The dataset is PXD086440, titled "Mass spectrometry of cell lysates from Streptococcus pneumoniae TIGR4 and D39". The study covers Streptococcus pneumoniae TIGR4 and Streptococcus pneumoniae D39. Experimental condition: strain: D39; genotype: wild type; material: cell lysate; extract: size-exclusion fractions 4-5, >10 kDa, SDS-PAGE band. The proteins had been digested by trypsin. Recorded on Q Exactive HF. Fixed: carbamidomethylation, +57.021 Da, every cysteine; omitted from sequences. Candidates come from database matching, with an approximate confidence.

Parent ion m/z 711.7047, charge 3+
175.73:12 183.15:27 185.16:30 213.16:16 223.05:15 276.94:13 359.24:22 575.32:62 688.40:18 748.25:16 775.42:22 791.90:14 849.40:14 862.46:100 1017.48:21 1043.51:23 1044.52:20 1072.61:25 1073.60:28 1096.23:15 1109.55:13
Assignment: LVYNGHEFTPISSLSEAIR
Est. probability: 90%
Also possible: none
Calculated mass: 2132.0902 Da
Mass error: +1.0 ppm
Share of listed intensity explained: 60%
Backbone bonds with an ion: 7 of 18
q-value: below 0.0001
Peaks accounted for: 359.24 y_3 | 575.32 y_5 | 688.40 y_6 | 775.42 y_7 | 862.46 y_8 | 1072.61 y_10 | 213.16 b_2 | 1043.51 b_9-H2O | 185.16 a_2